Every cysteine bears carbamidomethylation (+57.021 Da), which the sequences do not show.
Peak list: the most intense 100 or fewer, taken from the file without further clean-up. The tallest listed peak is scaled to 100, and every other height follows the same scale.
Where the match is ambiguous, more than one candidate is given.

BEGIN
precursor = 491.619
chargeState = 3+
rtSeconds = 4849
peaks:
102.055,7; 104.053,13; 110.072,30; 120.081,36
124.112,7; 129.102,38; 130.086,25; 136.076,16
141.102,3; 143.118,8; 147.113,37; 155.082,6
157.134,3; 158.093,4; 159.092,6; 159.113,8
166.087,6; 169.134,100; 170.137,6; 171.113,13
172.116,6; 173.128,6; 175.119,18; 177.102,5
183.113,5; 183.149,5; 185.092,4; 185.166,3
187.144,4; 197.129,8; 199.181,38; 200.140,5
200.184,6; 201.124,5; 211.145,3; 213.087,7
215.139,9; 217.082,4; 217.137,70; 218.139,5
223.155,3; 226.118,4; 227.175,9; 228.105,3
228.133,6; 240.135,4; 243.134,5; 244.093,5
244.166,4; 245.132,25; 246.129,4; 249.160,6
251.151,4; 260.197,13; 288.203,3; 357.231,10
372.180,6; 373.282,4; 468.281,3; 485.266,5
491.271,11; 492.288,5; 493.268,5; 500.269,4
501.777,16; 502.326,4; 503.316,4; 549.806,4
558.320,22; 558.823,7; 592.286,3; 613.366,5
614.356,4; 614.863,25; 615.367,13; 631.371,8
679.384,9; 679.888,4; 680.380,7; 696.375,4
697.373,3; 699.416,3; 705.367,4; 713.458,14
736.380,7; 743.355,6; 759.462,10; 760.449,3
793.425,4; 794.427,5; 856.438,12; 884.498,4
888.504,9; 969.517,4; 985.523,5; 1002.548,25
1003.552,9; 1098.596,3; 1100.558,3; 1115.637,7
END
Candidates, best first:
1. LMLINEKEELLK, 0.99
Mods: none
Chemical formula: C66H117N15O20S
Share of listed intensity explained: 42%
Cleavages seen: 10 of 11
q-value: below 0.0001
Neutral mass: 1471.835 Da
Fragment matches: 102.06 imm. E; 104.05 imm. M; 129.10 y_1-H2O; 130.09 y_1-NH3; 147.11 y_1; 187.14 y_3++; 217.14 a_2; 218.14 a_2 isotope; 245.13 b_2; 260.20 y_2; 372.18 internal EEL; 373.28 y_3; 493.27 y_8-NH3++; 500.27 internal KEEL; 501.78 y_8++; 502.33 y_4; 549.81 y_9-NH3++; 558.32 y_9++; 558.82 y_9++ isotope; 614.86 y_10++; 615.37 y_10++ isotope; 631.37 y_5; 696.38 b_6-H2O; 697.37 b_6-H2O isotope; 759.46 y_6; 888.50 y_7; 985.52 y_8-NH3; 1002.55 y_8; 1003.55 y_8 isotope; 1098.60 y_9-NH3; 1100.56 b_9; 1115.64 y_9

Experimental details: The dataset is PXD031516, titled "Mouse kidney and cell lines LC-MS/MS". organism=Mus musculus. Recorded for this sample: genotype: wild type. The proteins were cleaved with trypsin. Peptide fragmentation: HCD.